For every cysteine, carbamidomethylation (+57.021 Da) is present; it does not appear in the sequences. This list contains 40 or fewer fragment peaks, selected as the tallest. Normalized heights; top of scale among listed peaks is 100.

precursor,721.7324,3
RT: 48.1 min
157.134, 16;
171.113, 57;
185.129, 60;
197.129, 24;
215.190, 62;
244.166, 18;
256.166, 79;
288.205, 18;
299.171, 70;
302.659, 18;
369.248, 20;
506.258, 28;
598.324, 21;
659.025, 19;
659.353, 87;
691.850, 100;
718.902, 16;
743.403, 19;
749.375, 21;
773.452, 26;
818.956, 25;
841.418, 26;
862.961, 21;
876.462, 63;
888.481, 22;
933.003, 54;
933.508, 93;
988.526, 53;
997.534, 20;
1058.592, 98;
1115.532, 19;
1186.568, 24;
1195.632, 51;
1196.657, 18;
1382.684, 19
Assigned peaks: 773.452 (y7) | 888.481 (y8 +D) | 1058.592 (y10 +GI) | 1195.632 (y11 +H) | 718.902 (y13 2+ +KL) | 818.956 (y15 2+ +AE) | 876.462 (y16 2+ +D) | 933.003 (y17 2+ +I) | 171.113 (b2 +AV) | 299.171 (b3 +Q) | 598.324 (b6 +IDA) | 988.526 (y18-NH3 2+) | 157.134 (int AI-CO) | 185.129 (int AI) | 933.508 (y17 2+ isotope)
Candidate: AVQIDAEKLHGIDEAITLAR
Confidence: 99%
Modified residues: none; Chemical formula: C94H159N27O31; Monoisotopic mass: 2162.1695 Da; Error: +2.7 ppm; Share of listed intensity explained: 52%; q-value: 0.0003

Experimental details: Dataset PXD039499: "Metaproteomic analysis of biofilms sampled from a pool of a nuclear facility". The sample: organism: biofilm bacterial community (Sphingomonas, Caulobacter, Acidovorax); material: biofilm scraped from pool wall; setting: storage pool for radioactive materials in a nuclear facility. Enzymatic digestion was performed using trypsin. Instrument = Q Exactive HF.